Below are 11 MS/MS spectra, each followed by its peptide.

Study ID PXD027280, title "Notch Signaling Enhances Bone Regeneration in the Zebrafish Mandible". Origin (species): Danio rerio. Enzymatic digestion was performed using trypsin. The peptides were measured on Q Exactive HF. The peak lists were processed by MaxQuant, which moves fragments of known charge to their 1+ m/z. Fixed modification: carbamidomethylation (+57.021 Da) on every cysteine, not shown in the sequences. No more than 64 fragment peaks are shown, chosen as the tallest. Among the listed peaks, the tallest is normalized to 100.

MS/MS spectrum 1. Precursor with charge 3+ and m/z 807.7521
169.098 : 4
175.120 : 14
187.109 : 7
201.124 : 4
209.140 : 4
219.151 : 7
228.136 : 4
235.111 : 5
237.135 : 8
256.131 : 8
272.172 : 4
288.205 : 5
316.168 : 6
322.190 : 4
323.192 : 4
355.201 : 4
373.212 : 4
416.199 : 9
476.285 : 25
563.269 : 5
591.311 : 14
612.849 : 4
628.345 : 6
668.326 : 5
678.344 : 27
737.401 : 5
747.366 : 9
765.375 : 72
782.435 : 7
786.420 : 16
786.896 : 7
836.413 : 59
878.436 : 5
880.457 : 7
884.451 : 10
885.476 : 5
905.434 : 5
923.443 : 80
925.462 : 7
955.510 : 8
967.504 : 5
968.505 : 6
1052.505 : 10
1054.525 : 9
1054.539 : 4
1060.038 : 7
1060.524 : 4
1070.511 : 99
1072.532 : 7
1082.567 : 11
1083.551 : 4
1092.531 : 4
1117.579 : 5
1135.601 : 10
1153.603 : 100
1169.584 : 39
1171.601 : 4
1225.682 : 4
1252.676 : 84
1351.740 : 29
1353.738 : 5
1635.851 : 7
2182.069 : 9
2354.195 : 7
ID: VSSVIYHPAQAVVFSASSDSTIR
ID confidence: 0.99
Molecular formula: C107H169N29O35 | Theoretical neutral mass: 2420.2336 Da | Source protein: Pre-mRNA-processing factor 19 (prpf19, Q7ZV92) | Location: 268-290 | Neutral mass: 2420.234 Da
Matched peaks: [(175.120, "y1"), (288.205, "y2"), (476.285, "y4"), (591.311, "y5"), (678.344, "y6"), (765.375, "y7"), (836.413, "y8"), (923.443, "y9"), (1070.511, "y10"), (1169.584, "y11"), (1635.851, "y16"), (187.109, "b2"), (373.212, "b4"), (786.420, "b7"), (1082.567, "b10"), (1153.603, "b11"), (1252.676, "b12"), (1351.740, "b13"), (747.366, "y7-H2O"), (905.434, "y9-H2O"), (1052.505, "y10-H2O"), (878.436, "y17-NH3^2+"), (169.098, "b2-H2O"), (256.131, "b3-H2O"), (355.201, "b4-H2O"), (1135.601, "b11-H2O"), (235.111, "int FS")]

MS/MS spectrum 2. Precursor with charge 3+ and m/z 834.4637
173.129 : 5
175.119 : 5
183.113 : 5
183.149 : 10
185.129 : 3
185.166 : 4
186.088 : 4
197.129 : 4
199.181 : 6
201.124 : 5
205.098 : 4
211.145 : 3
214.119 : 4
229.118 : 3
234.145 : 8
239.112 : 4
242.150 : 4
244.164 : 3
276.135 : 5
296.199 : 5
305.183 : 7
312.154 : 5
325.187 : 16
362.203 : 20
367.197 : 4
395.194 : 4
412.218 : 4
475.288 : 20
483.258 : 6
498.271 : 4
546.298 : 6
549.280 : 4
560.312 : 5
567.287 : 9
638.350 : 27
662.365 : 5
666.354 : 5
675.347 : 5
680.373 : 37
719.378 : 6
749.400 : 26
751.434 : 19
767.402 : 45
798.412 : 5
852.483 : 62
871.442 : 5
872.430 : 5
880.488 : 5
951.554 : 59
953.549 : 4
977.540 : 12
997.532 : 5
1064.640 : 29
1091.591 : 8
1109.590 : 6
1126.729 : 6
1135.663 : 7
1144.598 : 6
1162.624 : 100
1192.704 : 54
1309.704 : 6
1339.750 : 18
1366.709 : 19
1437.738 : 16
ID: HTNTLLSPLNAFGALVTLYLGASK
ID confidence: 0.99
Molecular formula: C115H185N29O33 | Theoretical neutral mass: 2500.3690 Da | Source protein: Angiotensinogen isoform X1 (agt, A0AC58H0B9) | Location: 104-127 | Neutral mass: 2500.369 Da
Matched peaks: [(234.145, "y2"), (305.183, "y3"), (362.203, "y4"), (475.288, "y5"), (638.350, "y6"), (751.434, "y7"), (852.483, "y8"), (951.554, "y9"), (1064.640, "y10"), (1135.663, "y11"), (1192.704, "y12"), (1339.750, "y13"), (239.112, "b2"), (567.287, "b5"), (680.373, "b6"), (767.402, "b7"), (977.540, "b9"), (1091.591, "b10"), (546.298, "b10^2+"), (1162.624, "b11"), (1309.704, "b12"), (1366.709, "b13"), (1437.738, "b14"), (719.378, "b14^2+"), (549.280, "b5-H2O"), (662.365, "b6-H2O"), (749.400, "b7-H2O"), (1144.598, "b11-H2O"), (675.347, "b13-NH3^2+"), (173.129, "int LS-CO"), (183.113, "int LS-H2O"), (183.149, "int PL-CO"), (185.129, "int AL"), (186.088, "int NA"), (201.124, "int LS"), (205.098, "int FG"), (211.145, "int PL"), (242.150, "int GAL"), (276.135, "int AFG"), (325.187, "int PLN"), (412.218, "int SPLN")]

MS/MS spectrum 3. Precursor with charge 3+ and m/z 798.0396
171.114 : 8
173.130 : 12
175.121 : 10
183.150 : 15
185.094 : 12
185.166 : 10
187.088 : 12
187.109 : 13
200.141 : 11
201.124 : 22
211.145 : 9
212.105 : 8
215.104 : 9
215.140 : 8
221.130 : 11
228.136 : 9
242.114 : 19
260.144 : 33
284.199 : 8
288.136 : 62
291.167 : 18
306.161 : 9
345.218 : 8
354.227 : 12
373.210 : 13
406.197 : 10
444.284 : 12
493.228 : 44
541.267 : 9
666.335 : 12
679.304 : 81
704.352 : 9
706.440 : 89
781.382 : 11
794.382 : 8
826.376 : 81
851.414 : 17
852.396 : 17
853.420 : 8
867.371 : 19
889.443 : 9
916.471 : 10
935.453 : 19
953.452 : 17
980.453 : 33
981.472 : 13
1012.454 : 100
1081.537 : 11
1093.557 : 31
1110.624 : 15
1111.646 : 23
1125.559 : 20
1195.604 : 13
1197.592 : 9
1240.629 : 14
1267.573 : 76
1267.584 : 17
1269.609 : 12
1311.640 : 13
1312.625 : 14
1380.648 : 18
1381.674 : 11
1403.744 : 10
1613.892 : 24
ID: TWIGAHDATQADIWFWSDGSK
ID confidence: 0.99
Molecular formula: C110H150N28O33 | Theoretical neutral mass: 2391.0920 Da | Source protein: Ladderlectin (eslec, A0AC58JG59) | Location: 89-109 | Neutral mass: 2391.097 Da
Matched peaks: [(291.167, "y3"), (406.197, "y4"), (493.228, "y5"), (679.304, "y6"), (826.376, "y7"), (1012.454, "y8"), (288.136, "b2"), (666.335, "b6"), (852.396, "b8"), (953.452, "b9"), (541.267, "b10^2+"), (1267.573, "b12"), (1380.648, "b13"), (935.453, "b9-H2O"), (260.144, "a2"), (171.114, "int IG")]

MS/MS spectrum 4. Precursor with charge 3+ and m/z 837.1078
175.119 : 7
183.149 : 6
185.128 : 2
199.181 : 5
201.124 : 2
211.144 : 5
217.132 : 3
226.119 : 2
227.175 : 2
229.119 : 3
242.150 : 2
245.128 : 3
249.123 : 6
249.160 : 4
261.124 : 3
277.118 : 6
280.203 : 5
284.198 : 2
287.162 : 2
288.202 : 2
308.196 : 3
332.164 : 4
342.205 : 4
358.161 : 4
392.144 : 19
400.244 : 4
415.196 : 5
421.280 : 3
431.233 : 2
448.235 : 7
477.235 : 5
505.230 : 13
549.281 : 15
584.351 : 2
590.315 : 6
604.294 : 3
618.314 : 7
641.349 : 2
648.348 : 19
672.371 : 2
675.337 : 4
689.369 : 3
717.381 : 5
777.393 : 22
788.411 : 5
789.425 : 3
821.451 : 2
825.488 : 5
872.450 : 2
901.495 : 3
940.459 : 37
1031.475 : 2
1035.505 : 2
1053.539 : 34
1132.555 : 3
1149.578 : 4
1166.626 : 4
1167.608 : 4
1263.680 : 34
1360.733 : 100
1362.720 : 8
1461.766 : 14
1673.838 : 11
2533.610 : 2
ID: FEDLIVALM(+15.99)TPPIIYEVTCLR
ID confidence: 0.99
Molecular formula: C115H185N25O33S2 | Theoretical neutral mass: 2508.3008 Da | Source protein: Annexin (anxa5b, Q803A1) | Location: 75-95 | Neutral mass: 2508.302 Da
Matched peaks: [(175.119, "y1"), (288.202, "y2"), (448.235, "y3"), (549.281, "y4"), (648.348, "y5"), (777.393, "y6"), (940.459, "y7"), (1053.539, "y8"), (1166.626, "y9"), (1263.680, "y10"), (1360.733, "y11"), (1461.766, "y12"), (277.118, "b2"), (392.144, "b3"), (505.230, "b4"), (618.314, "b5"), (717.381, "b6"), (788.411, "b7"), (901.495, "b8"), (1149.578, "b10"), (249.123, "a2"), (477.235, "a4"), (590.315, "a5"), (183.149, "int PI-CO"), (185.128, "int AL"), (199.181, "int LI-CO"), (201.124, "int VT"), (211.144, "int PI"), (227.175, "int LI"), (229.119, "int DL"), (261.124, "int LM(+15.99)"), (284.198, "int IVA"), (308.196, "int PPI"), (332.164, "int ALM(+15.99)"), (342.205, "int DLI"), (358.161, "int EDL"), (421.280, "int PPII"), (431.233, "int VALM(+15.99)")]

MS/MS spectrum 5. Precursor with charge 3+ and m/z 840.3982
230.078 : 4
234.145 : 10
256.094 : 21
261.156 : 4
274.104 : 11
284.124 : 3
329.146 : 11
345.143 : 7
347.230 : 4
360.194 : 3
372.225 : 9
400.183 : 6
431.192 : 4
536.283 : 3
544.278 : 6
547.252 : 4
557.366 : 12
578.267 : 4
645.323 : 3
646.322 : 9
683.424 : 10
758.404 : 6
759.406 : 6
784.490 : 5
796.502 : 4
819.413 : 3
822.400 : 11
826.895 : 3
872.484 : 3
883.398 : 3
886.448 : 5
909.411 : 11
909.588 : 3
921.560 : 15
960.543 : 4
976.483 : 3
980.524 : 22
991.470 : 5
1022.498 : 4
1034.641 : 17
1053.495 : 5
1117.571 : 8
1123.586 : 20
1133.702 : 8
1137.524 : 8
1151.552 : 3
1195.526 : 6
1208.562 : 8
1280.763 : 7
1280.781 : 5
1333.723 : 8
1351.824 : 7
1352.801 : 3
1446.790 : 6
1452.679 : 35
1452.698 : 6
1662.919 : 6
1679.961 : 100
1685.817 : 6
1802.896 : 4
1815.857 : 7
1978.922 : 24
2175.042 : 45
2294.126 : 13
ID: DTGAPVYMYEFQHPAYIFQNK
ID confidence: 0.90
Molecular formula: C118H163N27O33S | Theoretical neutral mass: 2518.1627 Da | Source protein: Uncharacterized protein ces2b (ces2b, A0A8M9PZ17) | Location: 952-972 | Neutral mass: 2518.173 Da
Matched peaks: [(261.156, "y2"), (536.283, "y4"), (980.524, "y8"), (1815.857, "y14"), (1978.922, "y15"), (2175.042, "y17"), (274.104, "b3"), (345.143, "b4"), (256.094, "b3-H2O"), (360.194, "int PVY")]

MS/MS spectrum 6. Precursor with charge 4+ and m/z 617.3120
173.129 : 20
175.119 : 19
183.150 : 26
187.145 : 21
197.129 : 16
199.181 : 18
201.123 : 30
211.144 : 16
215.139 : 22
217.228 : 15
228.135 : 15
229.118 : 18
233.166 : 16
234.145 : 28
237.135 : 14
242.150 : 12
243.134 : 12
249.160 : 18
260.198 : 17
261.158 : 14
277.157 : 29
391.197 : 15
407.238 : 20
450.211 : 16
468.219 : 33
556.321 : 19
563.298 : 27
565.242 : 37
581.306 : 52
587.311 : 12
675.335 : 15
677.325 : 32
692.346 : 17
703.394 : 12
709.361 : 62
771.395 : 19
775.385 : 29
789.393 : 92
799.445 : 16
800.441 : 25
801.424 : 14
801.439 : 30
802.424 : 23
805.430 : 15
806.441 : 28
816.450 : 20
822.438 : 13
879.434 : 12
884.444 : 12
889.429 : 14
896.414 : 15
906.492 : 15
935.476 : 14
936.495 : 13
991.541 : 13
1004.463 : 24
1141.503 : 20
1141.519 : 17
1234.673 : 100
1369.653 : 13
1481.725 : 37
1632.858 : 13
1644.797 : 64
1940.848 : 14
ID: ASHTAIQIYLNLHDNPLTDDSK
ID confidence: 0.99
Molecular formula: C107H168N30O37 | Theoretical neutral mass: 2465.2187 Da | Source protein: N-alpha-acetyltransferase 15, NatA auxiliary subunit b (naa15b, A0A0R4I9S5) | Location: 557-578 | Neutral mass: 2465.219 Da
Matched peaks: [(234.145, "y2"), (565.242, "y5"), (775.385, "y7"), (889.429, "y8"), (1004.463, "y9"), (1141.519, "y10"), (1481.725, "y13"), (1644.797, "y14"), (879.434, "y15^2+"), (468.219, "b5"), (581.306, "b6"), (709.361, "b7"), (822.438, "b8"), (789.393, "b14^2+"), (450.211, "b5-H2O"), (563.298, "b6-H2O"), (692.346, "b7-NH3"), (805.430, "b8-NH3"), (391.197, "int YLN")]

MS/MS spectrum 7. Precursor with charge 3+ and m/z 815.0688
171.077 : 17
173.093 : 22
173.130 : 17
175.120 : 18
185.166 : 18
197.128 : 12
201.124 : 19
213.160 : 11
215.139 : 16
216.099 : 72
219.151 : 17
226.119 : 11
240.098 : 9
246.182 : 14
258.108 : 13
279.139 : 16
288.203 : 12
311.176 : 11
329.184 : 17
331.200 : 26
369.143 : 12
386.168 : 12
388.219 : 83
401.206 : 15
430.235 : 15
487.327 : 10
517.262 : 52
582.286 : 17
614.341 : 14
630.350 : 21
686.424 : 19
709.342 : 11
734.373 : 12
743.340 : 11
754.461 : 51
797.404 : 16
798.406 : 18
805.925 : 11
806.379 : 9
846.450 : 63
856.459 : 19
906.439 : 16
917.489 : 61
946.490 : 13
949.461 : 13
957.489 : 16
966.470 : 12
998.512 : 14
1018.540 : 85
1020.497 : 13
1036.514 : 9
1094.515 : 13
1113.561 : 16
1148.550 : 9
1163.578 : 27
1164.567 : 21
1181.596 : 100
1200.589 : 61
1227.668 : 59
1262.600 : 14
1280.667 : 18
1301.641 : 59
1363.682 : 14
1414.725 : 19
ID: VFQSNTTQEQVYTACAQQIVK
ID confidence: 0.90
Molecular formula: C105H167N29O36S | Theoretical neutral mass: 2442.1849 Da | Source protein: Kinesin-like protein (kif5ba, A0A8M2BJ79) | Location: 51-71 | Neutral mass: 2442.185 Da
Matched peaks: [(246.182, "y2"), (487.327, "y4"), (686.424, "y6"), (846.450, "y7"), (917.489, "y8"), (1018.540, "y9"), (1181.596, "y10"), (1280.667, "y11"), (906.439, "b8"), (1262.600, "b11"), (1163.578, "y10-H2O"), (1164.567, "y10-NH3"), (219.151, "a2"), (386.168, "int QEQ")]

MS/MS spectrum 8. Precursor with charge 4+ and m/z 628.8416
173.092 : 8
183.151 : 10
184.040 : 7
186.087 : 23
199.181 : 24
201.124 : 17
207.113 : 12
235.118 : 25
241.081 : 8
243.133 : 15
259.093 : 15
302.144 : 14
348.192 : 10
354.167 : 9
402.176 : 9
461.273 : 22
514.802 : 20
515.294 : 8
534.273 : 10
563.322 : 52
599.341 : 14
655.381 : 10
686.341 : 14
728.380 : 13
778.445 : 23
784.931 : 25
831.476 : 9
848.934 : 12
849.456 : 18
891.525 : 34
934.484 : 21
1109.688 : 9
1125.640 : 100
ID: ANSFIIGLEEELAPHLAFVGASVK
ID confidence: 0.90
Molecular formula: C116H182N28O34 | Theoretical neutral mass: 2511.3373 Da | Source protein: Dolichyl-diphosphooligosaccharide--protein glycosyltransferase subunit 1 (rpn1, Q8AYB9) | Location: 57-80 | Neutral mass: 2511.337 Da
Matched peaks: [(461.273, "y5"), (778.445, "y8"), (891.525, "y9"), (514.802, "y10^2+"), (1125.640, "y11"), (563.322, "y11^2+"), (655.381, "y13^2+"), (848.934, "y16^2+"), (186.087, "b2"), (402.176, "b4-H2O"), (686.341, "b7-NH3"), (235.118, "int PH"), (241.081, "int EE-H2O"), (243.133, "int LE"), (259.093, "int EE"), (348.192, "int SFI")]

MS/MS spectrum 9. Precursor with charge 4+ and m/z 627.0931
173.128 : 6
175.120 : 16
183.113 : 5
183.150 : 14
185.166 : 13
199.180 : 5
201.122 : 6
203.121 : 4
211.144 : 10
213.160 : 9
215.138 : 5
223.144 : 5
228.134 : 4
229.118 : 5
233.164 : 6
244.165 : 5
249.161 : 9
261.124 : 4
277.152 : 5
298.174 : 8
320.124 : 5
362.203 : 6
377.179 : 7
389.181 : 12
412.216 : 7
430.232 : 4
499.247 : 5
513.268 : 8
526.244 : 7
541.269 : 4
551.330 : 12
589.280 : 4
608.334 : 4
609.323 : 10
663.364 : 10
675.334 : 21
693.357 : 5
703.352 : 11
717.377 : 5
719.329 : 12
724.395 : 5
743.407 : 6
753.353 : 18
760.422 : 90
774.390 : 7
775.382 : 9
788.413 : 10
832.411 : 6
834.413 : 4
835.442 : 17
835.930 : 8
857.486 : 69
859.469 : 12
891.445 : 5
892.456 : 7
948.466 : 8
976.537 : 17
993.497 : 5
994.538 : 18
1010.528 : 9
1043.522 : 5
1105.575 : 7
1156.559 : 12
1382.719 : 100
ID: INGLEVPISSLPYQHPSGSIQIR
ID confidence: 0.90
Molecular formula: C112H181N31O34 | Theoretical neutral mass: 2504.3387 Da | Source protein: Vitellogenin 2 (vtg2, Q1MTC4) | Location: 1440-1462 | Neutral mass: 2504.343 Da
Matched peaks: [(175.120, "y1"), (760.422, "y7"), (857.486, "y8"), (994.538, "y9"), (1382.719, "y12"), (835.442, "y15^2+"), (228.134, "b2"), (743.407, "y7-NH3"), (976.537, "y9-H2O"), (1105.575, "y10-NH3"), (608.334, "b6-H2O"), (609.323, "b6-NH3"), (173.128, "int IS-CO"), (183.113, "int IS-H2O"), (183.150, "int PI-CO"), (201.122, "int IS"), (211.144, "int PI"), (229.118, "int EV"), (261.124, "int PY"), (389.181, "int PYQ"), (526.244, "int PYQH")]

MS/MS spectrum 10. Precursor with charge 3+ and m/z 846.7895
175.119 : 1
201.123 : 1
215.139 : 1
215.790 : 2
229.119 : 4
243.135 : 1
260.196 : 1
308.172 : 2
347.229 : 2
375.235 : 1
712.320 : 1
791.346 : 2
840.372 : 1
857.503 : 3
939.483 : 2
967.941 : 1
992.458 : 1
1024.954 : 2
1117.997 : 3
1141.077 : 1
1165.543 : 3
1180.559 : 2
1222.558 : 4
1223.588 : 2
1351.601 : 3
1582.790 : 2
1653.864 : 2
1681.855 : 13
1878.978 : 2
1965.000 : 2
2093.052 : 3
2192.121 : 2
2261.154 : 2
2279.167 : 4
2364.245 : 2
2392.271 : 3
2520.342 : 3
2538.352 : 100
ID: (+42.01)-SLRTSYSVRSSTSQVPVSQVSIK
ID confidence: 0.90
Molecular formula: C108H184N32O38 | Theoretical neutral mass: 2537.3449 Da | Source protein: Keratin, type I cytoskeletal 18 (krt18, Q7ZTS4) | Location: 2-24 | Neutral mass: 2537.347 Da
Matched peaks: [(260.196, "y2"), (347.229, "y3"), (857.503, "y8"), (243.135, "b2"), (1582.790, "b14"), (1681.855, "b15"), (939.483, "b17^2+"), (1965.000, "b18"), (2093.052, "b19"), (2192.121, "b20"), (2279.167, "b21"), (2392.271, "b22"), (2261.154, "b21-H2O"), (215.139, "a2"), (1653.864, "a15"), (2364.245, "a22"), (2538.352, "precursor")]

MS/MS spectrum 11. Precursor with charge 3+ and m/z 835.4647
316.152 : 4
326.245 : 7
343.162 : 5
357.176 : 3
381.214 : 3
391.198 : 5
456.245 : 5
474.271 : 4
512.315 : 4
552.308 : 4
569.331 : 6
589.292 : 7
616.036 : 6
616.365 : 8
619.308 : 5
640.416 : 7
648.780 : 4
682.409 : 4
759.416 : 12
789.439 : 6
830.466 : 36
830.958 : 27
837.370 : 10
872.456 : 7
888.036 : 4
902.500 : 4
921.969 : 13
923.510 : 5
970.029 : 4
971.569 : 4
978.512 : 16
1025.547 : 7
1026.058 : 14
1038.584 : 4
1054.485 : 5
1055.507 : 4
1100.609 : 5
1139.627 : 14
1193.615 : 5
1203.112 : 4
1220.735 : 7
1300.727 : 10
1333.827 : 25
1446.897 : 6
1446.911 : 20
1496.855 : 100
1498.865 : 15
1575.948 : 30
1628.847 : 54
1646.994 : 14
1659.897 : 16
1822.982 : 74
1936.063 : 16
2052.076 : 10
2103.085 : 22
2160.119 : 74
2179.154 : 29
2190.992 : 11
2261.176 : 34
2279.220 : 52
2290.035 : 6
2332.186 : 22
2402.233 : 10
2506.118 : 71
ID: IIVENLYYPVSLEVLHQIFSK
ID confidence: 0.99
Molecular formula: C120H186N26O32 | Theoretical neutral mass: 2503.3726 Da | Source protein: Polypyrimidine tract-binding protein 1 (ptbp3, E7FB37) | Location: 155-175 | Neutral mass: 2503.372 Da
Matched peaks: [(381.214, "y3"), (759.416, "y6"), (971.569, "y8"), (1100.609, "y9"), (1300.727, "y11"), (1496.855, "y13"), (1659.897, "y14"), (830.466, "y14^2+"), (1822.982, "y15"), (1936.063, "y16"), (1025.547, "y17^2+"), (2179.154, "y18"), (1139.627, "y19^2+"), (326.245, "b3"), (569.331, "b5"), (682.409, "b6"), (2261.176, "y19-NH3"), (552.308, "b5-NH3"), (343.162, "int VEN"), (357.176, "int ENL"), (391.198, "int NLY"), (456.245, "int IVEN"), (1026.058, "y17^2+ isotope")]